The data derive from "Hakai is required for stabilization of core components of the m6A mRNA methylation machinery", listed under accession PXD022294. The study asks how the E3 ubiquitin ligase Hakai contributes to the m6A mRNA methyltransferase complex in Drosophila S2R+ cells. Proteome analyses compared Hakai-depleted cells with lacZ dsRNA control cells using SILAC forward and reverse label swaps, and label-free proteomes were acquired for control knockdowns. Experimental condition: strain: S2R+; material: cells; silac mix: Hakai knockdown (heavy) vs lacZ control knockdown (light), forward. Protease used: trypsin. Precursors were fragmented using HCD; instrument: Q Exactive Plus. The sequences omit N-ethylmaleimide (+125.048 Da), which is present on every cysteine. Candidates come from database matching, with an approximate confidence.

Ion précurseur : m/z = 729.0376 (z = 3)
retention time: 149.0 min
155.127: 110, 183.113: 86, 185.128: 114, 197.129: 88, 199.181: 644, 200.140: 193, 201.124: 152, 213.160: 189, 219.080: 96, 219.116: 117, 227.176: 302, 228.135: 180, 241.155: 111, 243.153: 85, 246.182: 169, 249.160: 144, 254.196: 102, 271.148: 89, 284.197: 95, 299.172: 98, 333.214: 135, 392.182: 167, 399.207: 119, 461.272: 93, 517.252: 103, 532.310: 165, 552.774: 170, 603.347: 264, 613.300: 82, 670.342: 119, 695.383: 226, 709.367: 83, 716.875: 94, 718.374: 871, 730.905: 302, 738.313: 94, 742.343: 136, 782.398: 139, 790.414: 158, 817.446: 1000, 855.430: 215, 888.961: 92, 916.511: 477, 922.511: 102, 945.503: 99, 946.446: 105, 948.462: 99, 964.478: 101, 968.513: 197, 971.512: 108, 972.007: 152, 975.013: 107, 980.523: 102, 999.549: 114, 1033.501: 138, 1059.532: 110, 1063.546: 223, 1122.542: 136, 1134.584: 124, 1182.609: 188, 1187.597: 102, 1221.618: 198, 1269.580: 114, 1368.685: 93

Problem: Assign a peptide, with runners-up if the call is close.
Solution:
#1 IIGADAEFFSAM[Oxidation]VVDAAQSVK 99%

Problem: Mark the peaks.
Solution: 817.446 -> y8+, 718.374 -> y7+, 199.181 -> a2+, 916.511 -> y9+, 227.176 -> b2+, 603.347 -> y6+, 1063.546 -> y10+, 1221.618 -> y12+, 246.182 -> y2+, 532.310 -> y5+, 1033.501 -> b10-H2O+, 1122.542 -> b11+, 333.214 -> y3+, 1134.584 -> y11+, 670.342 -> b7+, 999.549 -> y10-CH4SO+, 1269.580 -> b12+, 964.478 -> b9+, 219.080 -> internal AM[Oxidation], 284.197 -> b3+, 461.272 -> y4+, 1368.685 -> y13+

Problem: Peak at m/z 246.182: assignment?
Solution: The peak at m/z 246.182 is the ion y2+, which here means the last 2 residues (VK), charge 1+.

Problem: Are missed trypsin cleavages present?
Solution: Missed cleavages: none.